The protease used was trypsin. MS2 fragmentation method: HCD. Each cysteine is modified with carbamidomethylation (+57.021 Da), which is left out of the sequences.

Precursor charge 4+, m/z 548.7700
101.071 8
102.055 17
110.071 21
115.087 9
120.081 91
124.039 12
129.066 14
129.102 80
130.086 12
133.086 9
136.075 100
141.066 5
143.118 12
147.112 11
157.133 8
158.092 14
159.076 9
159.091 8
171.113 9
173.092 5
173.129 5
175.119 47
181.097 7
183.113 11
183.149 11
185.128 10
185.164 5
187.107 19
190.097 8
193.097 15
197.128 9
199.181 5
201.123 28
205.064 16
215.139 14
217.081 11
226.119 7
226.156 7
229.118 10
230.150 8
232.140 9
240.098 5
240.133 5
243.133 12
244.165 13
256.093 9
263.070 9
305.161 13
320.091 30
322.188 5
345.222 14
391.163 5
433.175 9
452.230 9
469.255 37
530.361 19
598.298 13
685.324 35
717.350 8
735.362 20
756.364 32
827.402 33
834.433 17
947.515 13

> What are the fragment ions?
175.119,y1
322.188,y2
469.255,y3
598.298,y4
685.324,y5
756.364,y6
827.402,y7
129.066,b2
735.362,b7
834.433,b8
947.515,b9
158.092,y1-NH3
305.161,y2-NH3
452.230,y3-NH3
717.350,b7-H2O
101.071,a2
141.066,int(AS-H2O)
143.118,int(IG-CO)
159.076,int(AS)
171.113,int(IG)
205.064,int(GM(+15.99))
217.081,int(TD)
263.070,int(M(+15.99)D)
320.091,int(GM(+15.99)D)
433.175,int(IGM(+15.99)D)
102.055,immonium E
120.081,immonium F
136.075,immonium Y

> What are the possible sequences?
AGYTDKVVIGM(+15.99)DVAASEFFR (probable)

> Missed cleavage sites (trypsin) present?
1 left uncut: after K6.

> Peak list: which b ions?
b2, b7, b8 and b9.